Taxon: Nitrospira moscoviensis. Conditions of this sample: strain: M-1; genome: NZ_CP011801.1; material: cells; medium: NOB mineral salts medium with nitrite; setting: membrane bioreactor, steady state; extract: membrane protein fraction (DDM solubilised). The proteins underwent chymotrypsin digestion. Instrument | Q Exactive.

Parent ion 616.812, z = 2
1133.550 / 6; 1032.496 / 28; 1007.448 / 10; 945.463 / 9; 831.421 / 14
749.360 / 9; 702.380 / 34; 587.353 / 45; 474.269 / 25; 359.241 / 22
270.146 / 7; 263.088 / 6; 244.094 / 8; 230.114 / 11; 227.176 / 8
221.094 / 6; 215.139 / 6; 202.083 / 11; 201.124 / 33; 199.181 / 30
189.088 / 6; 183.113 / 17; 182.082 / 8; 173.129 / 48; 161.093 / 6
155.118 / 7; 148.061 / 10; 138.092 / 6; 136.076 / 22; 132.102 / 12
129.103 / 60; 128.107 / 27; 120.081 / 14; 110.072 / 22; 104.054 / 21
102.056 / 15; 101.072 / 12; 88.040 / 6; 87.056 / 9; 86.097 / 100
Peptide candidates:
#1 VTSNEN(deam)LDRAL	99%
Calculated mass: 1231.6044 Da; Bond coverage: 9 of 10; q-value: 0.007; Protein: OmpA-like domain-containing protein (NITMOv2_2507, A0A0K2GD97); Position in protein: 83-93; Species: Nitrospira moscoviensis; Precursor neutral mass: 1231.609 Da; Order not shown by the fragments: R9-A10
Annotated peaks:
- 86.097: Imm-L/I
- 87.056: Imm-N
- 88.040: Imm-D
- 102.056: Imm-E
- 132.102: y1+
- 161.093: TS-CO internal
- 173.129: a2+
- 183.113: b2-H2O+
- 189.088: TS internal
- 201.124: b2+
- 202.083: SN internal
- 244.094: NE internal
- 270.146: b3-H2O+
- 359.241: y3+
- 474.269: y4+
- 587.353: y5+
- 702.380: y6+
- 831.421: y7+
- 945.463: y8+
- 1032.496: y9+
- 1133.550: y10+